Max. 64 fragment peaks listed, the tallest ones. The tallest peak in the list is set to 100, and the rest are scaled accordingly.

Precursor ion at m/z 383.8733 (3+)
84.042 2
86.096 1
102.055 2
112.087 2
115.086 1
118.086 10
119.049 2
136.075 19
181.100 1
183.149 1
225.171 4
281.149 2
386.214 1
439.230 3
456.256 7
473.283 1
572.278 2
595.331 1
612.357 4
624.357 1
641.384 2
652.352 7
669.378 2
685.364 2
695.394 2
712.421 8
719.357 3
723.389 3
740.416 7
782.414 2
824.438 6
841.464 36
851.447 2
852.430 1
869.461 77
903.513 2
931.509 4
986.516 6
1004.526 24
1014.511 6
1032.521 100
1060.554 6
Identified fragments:
118.086 → y1 +V
281.149 → y2 +Y
456.256 → b4
612.357 → b5 +R
669.378 → b6 +G
740.416 → b7 +A
869.461 → b8 +E
1032.521 → b9 +Y
439.230 → b4-NH3
595.331 → b5-NH3
652.352 → b6-NH3
723.389 → b7-NH3
851.447 → b8-H2O
852.430 → b8-NH3
1014.511 → b9-H2O
641.384 → a6
712.421 → a7
841.464 → a8
1004.526 → a9
86.096 → imm. L/I
102.055 → imm. E
112.087 → imm. R-NH3
136.075 → imm. Y
Proposed peptide: RIADRGAEYV (99%)
PTMs: none
Calculated mass: 1148.5938 Da
Error: +3.7 ppm
Bonds covered: 6 of 9
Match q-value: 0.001
From protein: Splicing factor 3B subunit 1 (SF3B1, O75533)
Species: Homo sapiens

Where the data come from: Sample organism: Homo sapiens. Sample conditions: run type: fraction series; strain: SK-N-MC expressing HLA-A*02:01; material: cells; health: Ewing sarcoma; treatment: untreated; extract: HLA class I peptides (bb7.2 immunoprecipitation); fraction: 3. A protease was not used on the sample before the peptides were measured. Instrument for these spectra: Orbitrap Fusion.